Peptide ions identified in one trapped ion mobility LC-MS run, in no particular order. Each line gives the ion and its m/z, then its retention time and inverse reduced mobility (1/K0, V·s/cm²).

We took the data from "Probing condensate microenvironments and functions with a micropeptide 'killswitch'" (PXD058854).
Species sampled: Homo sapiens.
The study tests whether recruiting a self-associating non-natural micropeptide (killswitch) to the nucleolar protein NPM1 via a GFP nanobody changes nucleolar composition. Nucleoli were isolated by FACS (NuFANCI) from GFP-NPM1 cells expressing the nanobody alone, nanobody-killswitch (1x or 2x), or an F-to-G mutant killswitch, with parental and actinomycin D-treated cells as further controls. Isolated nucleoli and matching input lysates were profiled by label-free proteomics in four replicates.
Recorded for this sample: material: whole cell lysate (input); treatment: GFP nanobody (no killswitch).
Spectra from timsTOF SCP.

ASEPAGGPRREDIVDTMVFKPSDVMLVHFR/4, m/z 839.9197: 47.3 min, 1/K0 1.044
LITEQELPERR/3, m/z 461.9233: 21.8 min, 1/K0 0.756
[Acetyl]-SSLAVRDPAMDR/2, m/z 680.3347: 27.6 min, 1/K0 0.989
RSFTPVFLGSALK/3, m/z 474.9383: 41.3 min, 1/K0 0.787
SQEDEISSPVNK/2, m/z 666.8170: 17.8 min, 1/K0 0.947
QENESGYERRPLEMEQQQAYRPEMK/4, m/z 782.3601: 24.8 min, 1/K0 0.965
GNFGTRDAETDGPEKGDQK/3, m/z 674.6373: 12.5 min, 1/K0 0.897
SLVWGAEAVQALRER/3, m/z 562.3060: 42.6 min, 1/K0 0.872
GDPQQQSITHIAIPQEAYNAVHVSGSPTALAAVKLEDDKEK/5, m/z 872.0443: 43.4 min, 1/K0 1.068
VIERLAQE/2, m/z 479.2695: 18.6 min, 1/K0 0.813
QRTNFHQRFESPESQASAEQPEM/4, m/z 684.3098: 23.6 min, 1/K0 0.829
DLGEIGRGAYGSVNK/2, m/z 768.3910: 26.8 min, 1/K0 1.044
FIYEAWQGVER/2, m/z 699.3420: 38.9 min, 1/K0 0.970
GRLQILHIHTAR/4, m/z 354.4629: 21.8 min, 1/K0 0.703
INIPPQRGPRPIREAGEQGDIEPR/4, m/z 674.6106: 24.3 min, 1/K0 0.974
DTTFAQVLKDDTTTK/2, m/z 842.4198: 35.3 min, 1/K0 1.135
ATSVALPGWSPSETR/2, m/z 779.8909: 37.3 min, 1/K0 1.031
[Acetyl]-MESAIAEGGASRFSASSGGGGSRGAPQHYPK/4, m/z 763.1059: 30.2 min, 1/K0 1.033
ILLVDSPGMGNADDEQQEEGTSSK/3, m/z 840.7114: 35.0 min, 1/K0 0.958
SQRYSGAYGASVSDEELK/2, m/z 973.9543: 22.4 min, 1/K0 1.131
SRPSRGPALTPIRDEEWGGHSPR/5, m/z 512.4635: 22.8 min, 1/K0 0.846
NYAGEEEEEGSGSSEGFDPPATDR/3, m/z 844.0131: 24.8 min, 1/K0 0.999
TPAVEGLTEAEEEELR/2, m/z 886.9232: 37.0 min, 1/K0 1.086
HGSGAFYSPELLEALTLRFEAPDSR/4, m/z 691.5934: 57.0 min, 1/K0 0.936
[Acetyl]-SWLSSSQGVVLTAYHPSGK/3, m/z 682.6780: 47.1 min, 1/K0 0.963
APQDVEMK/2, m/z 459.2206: 13.7 min, 1/K0 0.814
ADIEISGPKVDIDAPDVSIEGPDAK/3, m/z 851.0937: 42.7 min, 1/K0 0.964
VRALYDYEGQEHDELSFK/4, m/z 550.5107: 32.6 min, 1/K0 0.825
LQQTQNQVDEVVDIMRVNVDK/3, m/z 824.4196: 46.1 min, 1/K0 1.022
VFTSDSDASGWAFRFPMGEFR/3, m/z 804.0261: 53.0 min, 1/K0 0.947
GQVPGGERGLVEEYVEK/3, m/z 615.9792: 30.6 min, 1/K0 0.829
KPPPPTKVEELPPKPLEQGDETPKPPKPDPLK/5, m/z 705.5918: 28.0 min, 1/K0 0.993
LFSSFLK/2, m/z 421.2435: 39.0 min, 1/K0 0.768
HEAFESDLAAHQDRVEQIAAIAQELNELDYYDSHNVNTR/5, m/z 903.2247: 51.3 min, 1/K0 0.991
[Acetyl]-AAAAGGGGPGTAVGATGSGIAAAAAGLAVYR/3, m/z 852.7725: 52.6 min, 1/K0 1.206
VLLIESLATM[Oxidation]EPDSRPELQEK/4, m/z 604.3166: 36.3 min, 1/K0 0.884
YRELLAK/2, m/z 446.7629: 16.6 min, 1/K0 0.808